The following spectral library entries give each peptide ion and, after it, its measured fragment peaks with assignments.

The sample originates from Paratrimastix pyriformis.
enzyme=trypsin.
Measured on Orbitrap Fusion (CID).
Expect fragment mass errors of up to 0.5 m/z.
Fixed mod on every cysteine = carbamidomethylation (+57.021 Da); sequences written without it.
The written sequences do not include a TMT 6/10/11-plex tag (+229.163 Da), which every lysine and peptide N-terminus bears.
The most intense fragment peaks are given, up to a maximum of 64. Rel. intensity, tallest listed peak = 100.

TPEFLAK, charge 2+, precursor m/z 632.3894
227.22 1
230.27 18
259.25 2
287.26 10
303.27 12 a1
331.26 36 b1
332.16 1
374.25 1
376.30 10 y1
447.34 14 y2
467.24 2 y6++
529.33 1 a3
554.73 1
557.27 11 b3
560.31 8 y3
610.35 24
611.30 2
623.30 37 parent-H2O++
624.46 2
676.30 1
704.36 5 b4
707.49 18 y4
789.40 1
817.55 8 b5
836.54 2 y5
888.52 6 b6
906.48 2
915.54 1 y6-H2O
933.67 100 y6
1034.78 8
1070.75 2
1071.68 1
1073.59 3
1091.76 2
1105.75 6
1106.71 6
1107.68 7
1108.70 15
1109.73 7
Reliability: near certain, 99%

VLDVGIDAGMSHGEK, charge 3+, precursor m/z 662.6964
230.25 9
329.30 7 b1
350.28 27 y4++
350.93 9
367.45 8
376.32 26 y1
377.29 5 y1 iso1
393.90 20 y5++
413.90 13 b6++
442.38 5 b2
459.38 6 y6++
487.94 18 y7++
505.49 22 y2
506.76 9 b8++
514.40 8 y8-H2O++
523.48 87 y8++
535.49 11 b9++
557.34 38 b3
558.31 12 b3 iso1
562.28 100 y3
563.32 29 y3 iso1
580.78 7 y9++
581.51 5
631.33 4
635.56 6 b11-H2O++
647.00 9
650.93 27
654.13 4
656.73 26
689.95 5
699.27 42 y4
700.41 14 y4 iso1
704.19 23
713.32 38 b5 or b12++
714.33 8
715.31 30 y12++
716.03 24
741.73 17 b13++
768.94 4
773.35 7 y13++
786.46 25 y5
787.50 10 y5 iso1
806.38 16 b14++
826.46 12 b6
827.50 7 b6 iso1
829.72 14 y14++
879.32 4
914.79 4
915.59 15
916.57 17
917.48 5
941.51 40 b7
942.64 30 b7 iso1
974.53 7 y7
1012.67 8 b8
1013.90 5
1069.67 15 b9
1070.81 13
1200.76 10 b10
1201.70 8 b10 iso1
1269.77 5 b11-H2O
1270.82 6
1287.82 9 b11
1288.74 11
Reliability: near certain, 99%

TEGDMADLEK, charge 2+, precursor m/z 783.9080
230.23 7
287.15 2
331.34 7 b1
376.34 24 y1
432.32 6 a2
460.23 19 b2
465.14 2
505.30 9 y2
517.26 4 b3
534.14 3
535.23 4
565.85 5
614.23 2 b4-H2O
616.23 2
617.25 3
618.33 90 y3
619.59 8
632.23 78 b4
633.30 6 b4 iso1
706.39 11
728.54 3
730.96 6
733.40 14 y4
734.73 2
748.88 4
752.06 16
760.71 2
761.86 10
763.27 10 b5
765.74 4
774.88 34 parent-H2O++
775.73 4
804.39 9 y5
806.48 3
834.26 9 b6
852.38 3
931.36 3 b7-H2O
934.78 4
935.61 68 y6
948.32 2
949.53 100 b7
951.62 3
1032.49 3 y7-H2O
1033.50 3
1050.51 4 y7
1062.43 6 b8
1063.12 2
1107.59 26 y8
1108.54 4 y8 iso1
1191.65 25 b9
1192.59 4 b9 iso1
1209.67 7
1236.60 11 y9
1237.43 2 y9 iso1
1319.75 3
1337.80 12
1376.78 4
1393.80 2
1394.73 8
1408.81 4
1409.81 6
1410.79 4
1411.79 37
1412.89 35
Reliability: near certain, 99%

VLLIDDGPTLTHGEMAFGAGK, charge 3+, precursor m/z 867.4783
329.33 7 b1
433.31 16 y2
442.32 19 b2
443.32 5 b2 iso1
504.34 8 y3
555.35 19 b3
561.31 43 y4
562.31 10 y4 iso1
617.55 20 y10++
668.45 21 b4
669.49 9 b4 iso1
708.38 48 y5
709.45 13 y5 iso1
743.88 9 b12-H2O++
753.44 11
779.42 31 y6
780.45 10 y6 iso1
781.89 11 b13++
783.50 30 b5
784.64 15 b5 iso1
843.59 8
846.13 47 b14++
847.03 20
852.33 100 y15++
855.50 11
858.78 6
859.41 9
898.50 60 b6
899.59 21 b6 iso1
903.05 6
909.75 47 y16++
910.58 18
911.76 53 b15++
933.35 6
937.87 7 b16-H2O++
946.90 18 b16++
947.63 41
955.63 7 b7
967.45 15 y17++
1007.03 14
1020.44 7 b17++
1021.14 25
1023.71 13 y18++
1039.66 9 y8
1040.57 8
1048.94 7 b18++
1049.77 12
1080.34 15 y19++
1084.34 6
1085.06 13 b19++
1096.62 34 y9
1097.65 20 y9 iso1
1113.81 5
1136.62 6
1137.22 6
1223.22 5
1233.76 10
1234.78 11
1266.89 7 b10
1293.79 6
1334.78 5 y11
1335.79 8
1367.93 12
1578.98 6
Reliability: near certain, 99%